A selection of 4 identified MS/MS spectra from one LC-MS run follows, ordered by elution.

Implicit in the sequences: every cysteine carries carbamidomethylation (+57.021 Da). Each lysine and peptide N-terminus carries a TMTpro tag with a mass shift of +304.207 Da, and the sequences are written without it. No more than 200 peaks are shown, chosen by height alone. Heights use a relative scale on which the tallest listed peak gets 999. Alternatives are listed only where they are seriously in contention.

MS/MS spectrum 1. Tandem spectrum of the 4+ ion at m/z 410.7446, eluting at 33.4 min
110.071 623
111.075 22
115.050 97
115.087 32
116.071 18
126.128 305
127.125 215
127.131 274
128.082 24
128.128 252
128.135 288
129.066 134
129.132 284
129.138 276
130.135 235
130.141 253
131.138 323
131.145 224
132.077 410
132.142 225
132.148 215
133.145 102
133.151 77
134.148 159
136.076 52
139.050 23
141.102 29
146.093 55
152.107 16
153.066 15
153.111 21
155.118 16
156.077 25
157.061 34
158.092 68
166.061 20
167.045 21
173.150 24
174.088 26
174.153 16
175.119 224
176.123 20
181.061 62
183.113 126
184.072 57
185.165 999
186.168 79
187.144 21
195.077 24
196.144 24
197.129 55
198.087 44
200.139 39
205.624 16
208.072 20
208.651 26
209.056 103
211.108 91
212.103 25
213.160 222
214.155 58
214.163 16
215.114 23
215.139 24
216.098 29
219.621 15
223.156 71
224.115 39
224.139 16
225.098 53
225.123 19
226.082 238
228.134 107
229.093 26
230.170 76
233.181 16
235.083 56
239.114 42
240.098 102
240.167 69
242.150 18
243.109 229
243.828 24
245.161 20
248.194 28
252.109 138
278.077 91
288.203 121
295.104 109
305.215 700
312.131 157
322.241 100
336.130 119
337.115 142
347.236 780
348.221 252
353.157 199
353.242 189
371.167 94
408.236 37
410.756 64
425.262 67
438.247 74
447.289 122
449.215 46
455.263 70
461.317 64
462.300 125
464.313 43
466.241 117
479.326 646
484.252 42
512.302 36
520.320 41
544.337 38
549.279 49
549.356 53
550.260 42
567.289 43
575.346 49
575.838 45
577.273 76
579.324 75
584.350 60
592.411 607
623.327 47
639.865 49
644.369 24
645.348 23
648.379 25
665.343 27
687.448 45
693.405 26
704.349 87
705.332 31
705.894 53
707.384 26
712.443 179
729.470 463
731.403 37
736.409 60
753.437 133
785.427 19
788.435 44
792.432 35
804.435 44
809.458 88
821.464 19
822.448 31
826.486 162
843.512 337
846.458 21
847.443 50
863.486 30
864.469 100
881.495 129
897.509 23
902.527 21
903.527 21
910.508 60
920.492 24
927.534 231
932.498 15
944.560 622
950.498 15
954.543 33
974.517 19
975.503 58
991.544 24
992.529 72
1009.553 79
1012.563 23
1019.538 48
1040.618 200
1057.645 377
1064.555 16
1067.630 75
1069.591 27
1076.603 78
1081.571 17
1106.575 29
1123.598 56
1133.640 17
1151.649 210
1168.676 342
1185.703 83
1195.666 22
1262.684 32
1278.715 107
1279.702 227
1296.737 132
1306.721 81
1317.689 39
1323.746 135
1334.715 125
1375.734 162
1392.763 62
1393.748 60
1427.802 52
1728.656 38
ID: VLNQQLTNHIR - probable
Peak identities: intact tag = 305.215, Imm-H = 110.071, reporter = 131.138, reporter = 126.128, reporter = 128.135, reporter = 129.132, reporter = 129.138, reporter = 127.131, reporter = 130.141, reporter = 128.128, reporter = 130.135, reporter = 132.142, reporter = 131.145, y1 = 175.119, reporter = 132.148, reporter = 127.125, reporter = 134.148, y6 = 753.437, y7 = 881.495, y2 = 288.203, reporter = 133.145, y7-NH3 = 864.469, y8 = 1009.553, reporter = 133.151, y8-NH3 = 992.529, y1-NH3 = 158.092, y3 = 425.262, y6-NH3 = 736.409, y9 = 1123.598, y5-NH3 = 623.327, y3-NH3 = 408.236, y7-H2O = 863.486, y9-NH3 = 1106.575, y8-H2O = 991.544, Imm-H iso1 = 111.075, y1 iso1 = 176.123

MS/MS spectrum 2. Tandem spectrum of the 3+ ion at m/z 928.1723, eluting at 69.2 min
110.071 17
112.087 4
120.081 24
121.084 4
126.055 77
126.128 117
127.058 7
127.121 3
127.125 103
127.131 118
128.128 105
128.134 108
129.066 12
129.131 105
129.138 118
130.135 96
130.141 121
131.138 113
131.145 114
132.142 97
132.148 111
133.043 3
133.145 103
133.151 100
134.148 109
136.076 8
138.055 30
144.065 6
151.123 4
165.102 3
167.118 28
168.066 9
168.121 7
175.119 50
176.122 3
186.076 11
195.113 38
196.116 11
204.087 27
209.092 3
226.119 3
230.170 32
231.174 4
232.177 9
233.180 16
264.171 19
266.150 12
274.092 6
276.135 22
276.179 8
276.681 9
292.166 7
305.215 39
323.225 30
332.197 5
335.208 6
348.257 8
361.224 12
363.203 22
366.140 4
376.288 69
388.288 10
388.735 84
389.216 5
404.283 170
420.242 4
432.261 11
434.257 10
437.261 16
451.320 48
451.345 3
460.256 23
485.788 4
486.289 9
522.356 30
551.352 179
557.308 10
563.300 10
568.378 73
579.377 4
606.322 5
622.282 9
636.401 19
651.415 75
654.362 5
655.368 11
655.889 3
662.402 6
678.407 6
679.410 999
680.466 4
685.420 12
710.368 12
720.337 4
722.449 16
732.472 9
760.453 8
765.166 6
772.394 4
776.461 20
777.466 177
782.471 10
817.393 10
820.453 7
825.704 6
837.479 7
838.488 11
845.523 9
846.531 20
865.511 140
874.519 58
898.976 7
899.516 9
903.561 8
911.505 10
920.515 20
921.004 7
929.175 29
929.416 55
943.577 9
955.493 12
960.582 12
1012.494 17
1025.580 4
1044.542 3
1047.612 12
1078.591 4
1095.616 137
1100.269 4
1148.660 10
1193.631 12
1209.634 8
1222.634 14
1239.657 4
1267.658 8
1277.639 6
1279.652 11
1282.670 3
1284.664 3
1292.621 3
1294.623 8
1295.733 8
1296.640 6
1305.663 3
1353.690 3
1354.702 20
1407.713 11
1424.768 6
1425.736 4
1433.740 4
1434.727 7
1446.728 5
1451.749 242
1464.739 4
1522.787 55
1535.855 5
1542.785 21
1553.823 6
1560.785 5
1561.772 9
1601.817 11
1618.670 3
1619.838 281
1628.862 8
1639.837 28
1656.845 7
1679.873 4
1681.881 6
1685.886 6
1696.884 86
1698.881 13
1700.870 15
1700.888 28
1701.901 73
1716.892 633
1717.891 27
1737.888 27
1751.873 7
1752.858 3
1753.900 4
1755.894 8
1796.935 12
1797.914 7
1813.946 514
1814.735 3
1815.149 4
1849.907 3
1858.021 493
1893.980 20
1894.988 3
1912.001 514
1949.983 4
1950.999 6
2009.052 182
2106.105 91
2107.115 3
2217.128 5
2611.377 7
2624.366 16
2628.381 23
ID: VFQPPPPPPAPSGDAATEKDR - probable
Peak identities: b3 = 679.410, b16-NH3 = 1813.946, b2 = 551.352, b1 = 404.283, reporter = 130.141, reporter = 127.131, reporter = 129.138, reporter = 126.128, reporter = 131.145, reporter = 131.138, reporter = 132.148, reporter = 134.148, reporter = 128.134, reporter = 128.128, reporter = 129.131, reporter = 127.125, reporter = 133.145, reporter = 133.151, reporter = 132.142, reporter = 130.135, a3 = 651.415, a1 = 376.288, y1 = 175.119, intact tag = 305.215, Imm-F = 120.081, internal PPPPA = 460.256, internal PPPA = 363.203, b4 = 776.461, y3 = 722.449, y16(2+) = 955.493, internal PPA = 266.150, y13-NH3 = 1601.817, internal PPPPPA = 557.308, y8 = 1209.634, internal PPP = 292.166, internal PPPP = 389.216, Imm-R-NH3 = 112.087, Imm-F iso1 = 121.084, y1 iso1 = 176.122, reporter = 127.121, y10 = 1353.690

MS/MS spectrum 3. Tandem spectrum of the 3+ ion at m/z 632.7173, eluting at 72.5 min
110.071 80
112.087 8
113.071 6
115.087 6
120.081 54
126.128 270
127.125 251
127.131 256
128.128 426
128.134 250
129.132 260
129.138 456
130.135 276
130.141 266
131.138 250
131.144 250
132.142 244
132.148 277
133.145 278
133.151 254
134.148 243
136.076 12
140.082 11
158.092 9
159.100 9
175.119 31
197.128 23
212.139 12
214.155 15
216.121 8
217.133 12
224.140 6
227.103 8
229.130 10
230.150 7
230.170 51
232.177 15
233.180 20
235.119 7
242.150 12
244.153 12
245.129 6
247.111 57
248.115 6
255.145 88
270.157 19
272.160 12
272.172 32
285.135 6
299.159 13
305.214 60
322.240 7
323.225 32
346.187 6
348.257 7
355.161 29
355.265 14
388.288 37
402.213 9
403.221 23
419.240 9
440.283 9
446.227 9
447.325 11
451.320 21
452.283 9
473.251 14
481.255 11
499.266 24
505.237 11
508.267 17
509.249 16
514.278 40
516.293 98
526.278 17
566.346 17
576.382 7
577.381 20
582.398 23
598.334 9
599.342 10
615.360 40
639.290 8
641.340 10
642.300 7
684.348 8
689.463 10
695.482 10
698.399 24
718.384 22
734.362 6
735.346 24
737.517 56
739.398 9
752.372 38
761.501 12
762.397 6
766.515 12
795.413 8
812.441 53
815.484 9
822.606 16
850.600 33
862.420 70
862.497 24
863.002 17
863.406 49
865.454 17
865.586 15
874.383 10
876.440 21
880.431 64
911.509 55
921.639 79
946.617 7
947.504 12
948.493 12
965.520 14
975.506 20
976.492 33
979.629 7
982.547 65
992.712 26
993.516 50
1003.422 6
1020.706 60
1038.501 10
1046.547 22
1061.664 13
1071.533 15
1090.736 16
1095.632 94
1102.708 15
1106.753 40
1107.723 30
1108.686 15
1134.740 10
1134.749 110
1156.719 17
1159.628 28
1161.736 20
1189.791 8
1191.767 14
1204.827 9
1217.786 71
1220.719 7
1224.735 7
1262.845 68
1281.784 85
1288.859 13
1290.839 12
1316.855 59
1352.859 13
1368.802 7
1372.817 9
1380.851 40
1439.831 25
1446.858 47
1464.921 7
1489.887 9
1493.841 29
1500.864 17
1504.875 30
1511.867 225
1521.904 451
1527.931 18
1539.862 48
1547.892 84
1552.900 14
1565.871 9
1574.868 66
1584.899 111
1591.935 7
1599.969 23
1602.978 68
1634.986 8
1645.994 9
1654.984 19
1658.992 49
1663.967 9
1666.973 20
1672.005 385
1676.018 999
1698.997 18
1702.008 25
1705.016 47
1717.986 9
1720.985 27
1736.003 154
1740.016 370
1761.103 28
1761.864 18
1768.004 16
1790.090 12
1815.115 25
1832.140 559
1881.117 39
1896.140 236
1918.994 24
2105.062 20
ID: KLAVNM[+15.9949]VPFPR - probable
Peak identities: reporter = 129.138, reporter = 128.128, reporter = 133.145, reporter = 132.148, reporter = 130.135, reporter = 126.128, reporter = 130.141, reporter = 129.132, reporter = 127.131, reporter = 133.151, reporter = 127.125, reporter = 128.134, reporter = 131.144, reporter = 131.138, reporter = 132.142, reporter = 134.148, precursor = 1896.140, b5 = 1134.749, y4 = 516.293, y10-CH4SO = 1095.632, y2-NH3 = 255.145, b6 = 1281.784, b3 = 921.639, b6-CH4SO = 1217.786, y9-CH4SO = 982.547, intact tag = 305.214, b4 = 1020.706, b7-CH4SO = 1316.855, b1 = 737.517, y8-CH4SO = 911.509, Imm-F = 120.081, y7-CH4SO = 812.441, y5 = 615.360, b7 = 1380.851, a5 = 1106.753, b2 = 850.600, y2 = 272.172, y1 = 175.119, y10 = 1159.628, a4 = 992.712, y4-NH3 = 499.266, y6-CH4SO = 698.399, y9 = 1046.547, y7 = 876.440, y8 = 975.506, a2 = 822.606, a7 = 1352.859, y3 = 419.240, y5-NH3 = 598.334, y1-NH3 = 158.092, y3-NH3 = 402.213, Imm-R-NH3 = 112.087, y6 = 762.397

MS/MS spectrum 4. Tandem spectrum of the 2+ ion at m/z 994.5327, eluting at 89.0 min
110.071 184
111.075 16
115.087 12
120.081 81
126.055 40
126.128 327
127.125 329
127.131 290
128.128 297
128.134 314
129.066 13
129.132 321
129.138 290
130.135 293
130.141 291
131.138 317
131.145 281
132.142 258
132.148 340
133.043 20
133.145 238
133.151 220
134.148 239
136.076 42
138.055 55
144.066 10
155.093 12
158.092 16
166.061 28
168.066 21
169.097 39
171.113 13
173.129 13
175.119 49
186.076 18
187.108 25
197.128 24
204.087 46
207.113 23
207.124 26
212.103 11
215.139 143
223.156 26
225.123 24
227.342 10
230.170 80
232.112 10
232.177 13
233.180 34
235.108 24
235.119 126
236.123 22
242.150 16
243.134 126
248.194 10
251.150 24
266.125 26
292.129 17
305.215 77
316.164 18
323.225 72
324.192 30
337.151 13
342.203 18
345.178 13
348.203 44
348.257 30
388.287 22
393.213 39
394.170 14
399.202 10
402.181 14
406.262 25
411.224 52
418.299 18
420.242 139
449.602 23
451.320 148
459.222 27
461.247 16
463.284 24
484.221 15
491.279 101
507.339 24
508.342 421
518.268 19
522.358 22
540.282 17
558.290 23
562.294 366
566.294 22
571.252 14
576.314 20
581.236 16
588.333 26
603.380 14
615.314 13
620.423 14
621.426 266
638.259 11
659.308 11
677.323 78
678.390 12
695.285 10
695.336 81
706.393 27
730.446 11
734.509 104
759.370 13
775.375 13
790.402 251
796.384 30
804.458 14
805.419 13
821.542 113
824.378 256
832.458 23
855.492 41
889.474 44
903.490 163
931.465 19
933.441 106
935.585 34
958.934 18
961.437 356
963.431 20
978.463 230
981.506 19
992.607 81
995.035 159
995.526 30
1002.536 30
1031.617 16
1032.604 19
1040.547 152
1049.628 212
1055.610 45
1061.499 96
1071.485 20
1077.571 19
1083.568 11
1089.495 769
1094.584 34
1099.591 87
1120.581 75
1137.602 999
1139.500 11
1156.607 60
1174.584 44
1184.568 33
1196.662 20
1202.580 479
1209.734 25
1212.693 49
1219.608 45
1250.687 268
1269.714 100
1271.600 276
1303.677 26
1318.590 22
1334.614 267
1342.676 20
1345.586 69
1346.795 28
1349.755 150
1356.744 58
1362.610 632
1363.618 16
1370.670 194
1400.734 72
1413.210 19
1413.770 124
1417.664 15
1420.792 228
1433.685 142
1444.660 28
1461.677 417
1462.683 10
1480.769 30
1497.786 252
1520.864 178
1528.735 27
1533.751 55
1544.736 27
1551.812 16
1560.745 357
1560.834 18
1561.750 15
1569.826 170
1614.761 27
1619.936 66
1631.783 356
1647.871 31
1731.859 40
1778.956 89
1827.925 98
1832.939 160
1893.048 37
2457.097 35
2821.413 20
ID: DAPPFGPPIPNGTTFR - probable
Peak identities: reporter = 132.148, reporter = 127.125, reporter = 126.128, reporter = 129.132, reporter = 131.138, reporter = 128.134, reporter = 128.128, reporter = 130.135, reporter = 130.141, reporter = 127.131, reporter = 129.138, reporter = 131.145, reporter = 132.142, y14 = 1497.786, reporter = 134.148, reporter = 133.145, reporter = 133.151, b1 = 420.242, b2 = 491.279, y10 = 1099.591, Imm-F = 120.081, intact tag = 305.215, y13 = 1400.734, y11 = 1156.607, y1 = 175.119, b6 = 889.474, y9 = 1002.536, y14-NH3 = 1480.769, y12 = 1303.677, b3 = 588.333, a2 = 463.284, b5 = 832.458, b9 = 1196.662, y1-NH3 = 158.092, a5 = 804.458, y7-NH3 = 775.375

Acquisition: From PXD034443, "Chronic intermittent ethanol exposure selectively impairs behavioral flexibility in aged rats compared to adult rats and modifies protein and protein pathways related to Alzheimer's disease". Material from Rattus norvegicus was analysed. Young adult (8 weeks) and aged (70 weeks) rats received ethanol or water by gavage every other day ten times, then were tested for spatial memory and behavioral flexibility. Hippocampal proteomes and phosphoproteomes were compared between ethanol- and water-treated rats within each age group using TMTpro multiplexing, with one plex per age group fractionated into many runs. Conditions of this sample: material: hippocampus; time: young adult (8 weeks old at start); tmt mix: ethanol gavage and water gavage rats; fraction: 4. Digest: trypsin. The data come from Q Exactive HF.